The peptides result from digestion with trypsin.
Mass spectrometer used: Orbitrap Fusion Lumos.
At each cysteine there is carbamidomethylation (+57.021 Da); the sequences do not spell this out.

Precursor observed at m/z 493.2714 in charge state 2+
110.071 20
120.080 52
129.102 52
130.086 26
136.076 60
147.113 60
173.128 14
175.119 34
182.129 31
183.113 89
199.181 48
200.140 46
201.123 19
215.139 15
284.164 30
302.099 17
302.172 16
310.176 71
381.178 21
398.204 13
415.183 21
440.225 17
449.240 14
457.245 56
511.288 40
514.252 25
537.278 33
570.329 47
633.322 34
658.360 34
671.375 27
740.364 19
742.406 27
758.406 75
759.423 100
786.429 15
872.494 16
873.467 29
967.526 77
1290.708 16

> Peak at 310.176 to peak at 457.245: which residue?
Observed difference: 147.069. Matching residue: phenylalanine (F). Residue mass: 147.068.

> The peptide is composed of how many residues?
The peptide has 8 residues.

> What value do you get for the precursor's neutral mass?
984.528 Da, from (m/z − 1.00728) × 2.

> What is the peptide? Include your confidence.
QVSTLFYK (secure)

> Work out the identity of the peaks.
m/z 120.08: imm F
m/z 129.10: y1-H2O
m/z 130.09: y1-NH3
m/z 136.08: imm Y
m/z 147.11: y1
m/z 200.14: a2
m/z 215.14: TL internal
m/z 302.17: STL internal
m/z 310.18: y2
m/z 398.20: b4-H2O
m/z 449.24: STLF internal
m/z 457.25: y3
m/z 511.29: b5-H2O
m/z 570.33: y4
m/z 658.36: b6-H2O
m/z 671.38: y5
m/z 758.41: y6

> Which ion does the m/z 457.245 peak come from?
m/z 457.245 is y3: the last 3 residues (FYK), charge 1+.

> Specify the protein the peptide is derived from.
DUF1731 domain-containing protein (g.21720, A0A1B6GMT5, Cuerna arida), residues 166 to 173.